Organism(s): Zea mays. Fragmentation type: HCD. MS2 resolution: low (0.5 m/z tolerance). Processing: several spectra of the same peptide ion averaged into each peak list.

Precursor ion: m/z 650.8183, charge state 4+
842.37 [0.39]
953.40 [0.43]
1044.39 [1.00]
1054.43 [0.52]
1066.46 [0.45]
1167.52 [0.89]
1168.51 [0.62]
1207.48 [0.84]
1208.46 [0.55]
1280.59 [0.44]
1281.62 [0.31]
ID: LTAFHPEIEELIYSDVENSEHK, 60% or none of these, 40%
Marked peaks: y7 (842.37) | y9 (1044.39) | b10 (1167.52) | b10+i (1168.51) | y10 (1207.48) | y10+i (1208.46) | b11 (1280.59) | b11+i (1281.62)